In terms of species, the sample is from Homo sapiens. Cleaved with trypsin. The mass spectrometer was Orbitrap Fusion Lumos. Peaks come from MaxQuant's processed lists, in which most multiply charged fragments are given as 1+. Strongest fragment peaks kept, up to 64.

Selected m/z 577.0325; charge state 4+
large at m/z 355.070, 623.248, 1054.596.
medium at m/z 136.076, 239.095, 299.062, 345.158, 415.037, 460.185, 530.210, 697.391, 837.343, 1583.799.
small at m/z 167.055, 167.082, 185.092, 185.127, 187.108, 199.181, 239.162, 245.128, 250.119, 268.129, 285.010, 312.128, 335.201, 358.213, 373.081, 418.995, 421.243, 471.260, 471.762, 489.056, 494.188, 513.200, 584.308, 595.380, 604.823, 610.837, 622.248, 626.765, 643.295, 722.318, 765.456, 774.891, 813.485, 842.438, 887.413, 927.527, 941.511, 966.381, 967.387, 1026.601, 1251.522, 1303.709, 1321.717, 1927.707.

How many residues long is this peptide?
The peptide is 18 residues long.

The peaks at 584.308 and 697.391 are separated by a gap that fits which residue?
They sit 113.083 apart, and that matches leucine or isoleucine (L/I) (residue mass 113.084).

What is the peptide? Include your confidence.
K[Label:13C(6)15N(2)]FHYLPFLPSTEDVYDC[Carbamidomethyl]R[Label:13C(6)15N(4)]
Est. probability: 99%

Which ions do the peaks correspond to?
136.076 (immonium Y) | 167.082 (internal PS-18) | 185.092 (internal PS) | 185.127 (y1) | 245.128 (internal PF) | 312.128 (y4^2+) | 345.158 (y2) | 358.213 (internal LPF) | 421.243 (b3) | 460.185 (y3) | 471.260 (b7^2+) | 530.210 (internal PSTED) | 584.308 (b4) | 610.837 (b10-18^2+) | 623.248 (y4) | 697.391 (b5) | 722.318 (y5) | 837.343 (y6) | 941.511 (b7) | 966.381 (y7) | 1026.601 (a8) | 1054.596 (b8) | 1251.522 (y10) | 1321.717 (b11-18) | 1583.799 (b13)

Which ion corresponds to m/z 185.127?
m/z 185.127 is assigned as y1, that is, the last residue (R), charge 1+.

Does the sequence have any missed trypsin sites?
No.